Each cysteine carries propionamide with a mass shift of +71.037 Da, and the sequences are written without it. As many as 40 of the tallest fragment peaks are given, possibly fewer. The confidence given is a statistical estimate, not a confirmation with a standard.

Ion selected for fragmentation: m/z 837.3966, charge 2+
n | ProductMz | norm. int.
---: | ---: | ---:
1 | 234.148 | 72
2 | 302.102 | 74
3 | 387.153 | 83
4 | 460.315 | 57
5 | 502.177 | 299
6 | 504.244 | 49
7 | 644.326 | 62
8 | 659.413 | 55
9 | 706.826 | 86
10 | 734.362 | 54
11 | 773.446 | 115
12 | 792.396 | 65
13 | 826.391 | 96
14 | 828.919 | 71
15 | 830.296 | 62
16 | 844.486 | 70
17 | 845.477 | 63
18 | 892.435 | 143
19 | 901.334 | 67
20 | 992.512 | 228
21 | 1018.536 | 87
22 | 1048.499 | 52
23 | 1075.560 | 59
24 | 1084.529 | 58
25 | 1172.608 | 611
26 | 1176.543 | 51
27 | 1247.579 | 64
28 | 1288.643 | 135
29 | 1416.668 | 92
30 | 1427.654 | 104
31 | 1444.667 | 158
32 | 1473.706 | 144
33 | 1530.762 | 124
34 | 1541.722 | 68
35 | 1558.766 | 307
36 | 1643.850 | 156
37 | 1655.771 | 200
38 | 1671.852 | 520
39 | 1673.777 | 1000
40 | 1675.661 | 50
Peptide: AEGEDPGCANQALISK
Estimated confidence: high
Monoisotopic mass: 1672.7726 Da
Precursor error: +3.6 ppm
Bond coverage: 11 of 15
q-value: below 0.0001
Source protein: Rho GTPase-activating protein 23 (ARHGAP23, Q9P227)
Position in protein: 809-824
Neutral mass: 1672.779 Da
Order taken from the database: A1-E2, Q11-A12, S15-K16
Interpreted peaks: 1673.777 is parent, 1172.608 is y11, 502.177 is b5, 1473.706 is y14, 773.446 is y7, 1416.668 is y13, 1018.536 is y9, 387.153 is b4, 234.148 is y2, 844.486 is y8, 901.334 is b9, 830.296 is b8, 644.326 is y12^2, 1075.560 is y10, 460.315 is y4, 659.413 is y6

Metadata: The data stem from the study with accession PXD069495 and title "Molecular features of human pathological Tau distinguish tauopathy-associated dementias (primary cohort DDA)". This one is from Homo sapiens. Cleavage enzyme: trypsin. Note that the instrument was timsTOF Pro.